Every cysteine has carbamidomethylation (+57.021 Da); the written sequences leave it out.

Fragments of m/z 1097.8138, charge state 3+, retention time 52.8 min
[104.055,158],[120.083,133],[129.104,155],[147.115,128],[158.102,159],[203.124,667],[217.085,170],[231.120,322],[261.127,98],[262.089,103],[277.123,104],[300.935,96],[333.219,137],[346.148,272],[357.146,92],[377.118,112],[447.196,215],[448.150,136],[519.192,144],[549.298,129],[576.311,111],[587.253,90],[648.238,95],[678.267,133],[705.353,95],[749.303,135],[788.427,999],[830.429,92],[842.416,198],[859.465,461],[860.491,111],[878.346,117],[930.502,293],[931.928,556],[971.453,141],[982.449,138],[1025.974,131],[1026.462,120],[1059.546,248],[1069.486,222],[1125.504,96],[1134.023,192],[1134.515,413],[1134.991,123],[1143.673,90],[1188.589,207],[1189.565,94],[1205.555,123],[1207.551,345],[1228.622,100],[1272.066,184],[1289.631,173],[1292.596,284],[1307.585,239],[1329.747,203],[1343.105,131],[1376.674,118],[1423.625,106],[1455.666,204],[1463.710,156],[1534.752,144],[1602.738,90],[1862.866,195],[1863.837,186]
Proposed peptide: MVDTCAAEFESSTPYFYSAYEHENESVK [0.99]
Mods: only the fixed ones | Molecular formula: C144H203N33O52S2 | Monoisotopic mass: 3290.3696 Da | Share of listed intensity explained: 59% | Backbone bonds with an ion: 23 of 27 | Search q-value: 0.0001 | Neutral mass: 3290.420 Da
Fragment assignments:
[104.055,158] imm M,[120.083,133] imm F,[129.104,155] y1-H2O,[147.115,128] y1,[158.102,159] unassigned,[203.124,667] a2,[217.085,170] internal DT,[231.120,322] b2,[261.127,98] internal PY,[262.089,103] internal TC,[277.123,104] internal EF,[300.935,96] unassigned,[333.219,137] y3,[346.148,272] b3,[357.146,92] unassigned,[377.118,112] internal DTC,[447.196,215] b4,[448.150,136] unassigned,[519.192,144] unassigned,[549.298,129] unassigned,[576.311,111] y5,[587.253,90] unassigned,[648.238,95] unassigned,[678.267,133] b6,[705.353,95] y6,[749.303,135] b7,[788.427,999] unassigned,[830.429,92] unassigned,[842.416,198] y7,[859.465,461] unassigned,[860.491,111] unassigned,[878.346,117] b8,[930.502,293] unassigned,[931.928,556] y15(2+),[971.453,141] y8,[982.449,138] y16(2+),[1025.974,131] y17(2+),[1026.462,120] unassigned,[1059.546,248] unassigned,[1069.486,222] y18(2+),[1125.504,96] y19-NH3(2+),[1134.023,192] y19(2+),[1134.515,413] y9,[1134.991,123] unassigned,[1143.673,90] unassigned,[1188.589,207] unassigned,[1189.565,94] unassigned,[1205.555,123] y10,[1207.551,345] y20(2+),[1228.622,100] unassigned,[1272.066,184] y21(2+),[1289.631,173] unassigned,[1292.596,284] y11,[1307.585,239] y22(2+),[1329.747,203] unassigned,[1343.105,131] y23(2+),[1376.674,118] unassigned,[1423.625,106] unassigned,[1455.666,204] y12,[1463.710,156] unassigned,[1534.752,144] unassigned,[1602.738,90] y13,[1862.866,195] y15,[1863.837,186] unassigned

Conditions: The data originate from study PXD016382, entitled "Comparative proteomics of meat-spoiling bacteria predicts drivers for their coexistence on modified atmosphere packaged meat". Sample details: material: bacterial cells; medium: meat simulation medium; time: exponential growth phase. Enzyme used for proteolysis: trypsin. Fragmentation: HCD; instrument: Q Exactive HF-X.